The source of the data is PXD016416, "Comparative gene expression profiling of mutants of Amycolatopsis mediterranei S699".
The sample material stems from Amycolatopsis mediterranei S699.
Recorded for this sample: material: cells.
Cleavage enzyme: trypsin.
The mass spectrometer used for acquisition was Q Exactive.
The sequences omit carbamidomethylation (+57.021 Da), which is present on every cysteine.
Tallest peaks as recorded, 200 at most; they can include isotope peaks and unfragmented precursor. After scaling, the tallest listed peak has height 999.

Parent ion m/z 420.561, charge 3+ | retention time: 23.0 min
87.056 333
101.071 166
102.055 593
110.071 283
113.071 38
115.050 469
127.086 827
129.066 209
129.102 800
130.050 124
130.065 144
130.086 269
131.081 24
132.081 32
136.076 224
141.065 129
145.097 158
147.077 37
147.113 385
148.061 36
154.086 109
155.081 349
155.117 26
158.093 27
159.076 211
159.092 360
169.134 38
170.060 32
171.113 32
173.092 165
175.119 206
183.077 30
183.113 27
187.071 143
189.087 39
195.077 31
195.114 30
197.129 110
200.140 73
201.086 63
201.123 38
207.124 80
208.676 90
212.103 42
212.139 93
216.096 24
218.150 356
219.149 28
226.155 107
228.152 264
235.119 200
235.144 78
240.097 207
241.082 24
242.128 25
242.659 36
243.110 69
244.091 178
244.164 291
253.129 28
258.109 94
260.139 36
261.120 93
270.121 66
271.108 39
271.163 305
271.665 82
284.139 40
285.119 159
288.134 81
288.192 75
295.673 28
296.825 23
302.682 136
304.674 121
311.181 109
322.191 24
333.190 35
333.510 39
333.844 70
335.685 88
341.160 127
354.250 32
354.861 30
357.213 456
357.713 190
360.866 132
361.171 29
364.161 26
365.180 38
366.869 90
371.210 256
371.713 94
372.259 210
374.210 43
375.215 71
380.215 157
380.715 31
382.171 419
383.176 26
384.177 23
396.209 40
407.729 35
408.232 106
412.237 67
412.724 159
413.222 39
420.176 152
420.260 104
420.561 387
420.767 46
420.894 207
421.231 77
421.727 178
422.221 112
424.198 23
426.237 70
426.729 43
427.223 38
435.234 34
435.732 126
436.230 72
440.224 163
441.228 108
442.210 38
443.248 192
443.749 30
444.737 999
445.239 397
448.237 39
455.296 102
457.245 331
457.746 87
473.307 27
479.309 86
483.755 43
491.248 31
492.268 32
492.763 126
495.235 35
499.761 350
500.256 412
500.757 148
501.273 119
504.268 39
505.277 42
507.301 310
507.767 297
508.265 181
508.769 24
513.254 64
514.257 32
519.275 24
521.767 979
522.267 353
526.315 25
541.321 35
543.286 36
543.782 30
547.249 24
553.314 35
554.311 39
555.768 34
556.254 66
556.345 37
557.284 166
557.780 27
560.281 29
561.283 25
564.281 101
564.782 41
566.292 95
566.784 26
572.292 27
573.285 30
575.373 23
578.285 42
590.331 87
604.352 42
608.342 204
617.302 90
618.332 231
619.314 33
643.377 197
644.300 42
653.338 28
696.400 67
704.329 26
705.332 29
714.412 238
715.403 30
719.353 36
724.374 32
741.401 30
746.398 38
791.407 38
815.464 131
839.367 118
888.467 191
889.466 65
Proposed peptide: RRLDEATAEAK (99%)
Calculated monoisotopic mass: 1258.6630 Da
Backbone bonds with an ion: 6 of 10
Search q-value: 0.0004
Protein: Cell division protein DivIVA (RAM_41685, A0A9R0P5S6)
Protein's organism: Amycolatopsis mediterranei
Observed mass: 1258.661 Da
Peak assignments: 102.06 is Imm-E, 129.10 is y1-H2O, 130.09 is y1-NH3, 147.11 is y1, 200.14 is y2-H2O, 201.12 is y2-NH3, 218.15 is y2, 260.14 is y5++, 271.16 is b4++, 271.67 is b4++ 13C, 335.69 is b5++, 412.72 is b7-H2O++, 413.22 is b7-H2O++ 13C, 420.56 is precursor+++, 420.89 is precursor+++ 13C, 421.23 is precursor+++ 13C2, 448.24 is b8-H2O++, 457.25 is b8++, 457.75 is b8++ 13C, 513.25 is b9-NH3++, 519.28 is y5, 521.77 is b9++, 522.27 is b9++ 13C, 541.32 is b4, 543.29 is y10-H2O++, 557.28 is b10++, 573.29 is y6-NH3, 653.34 is b5-NH3, 719.35 is y7, 724.37 is b6-NH3, 741.40 is b6
Likely also present: RPGELSGGEAQR (3+), giving 175.12 is y1, 311.18 is b3, 440.22 is b4, 560.28 is y5, 617.30 is y6, 704.33 is y7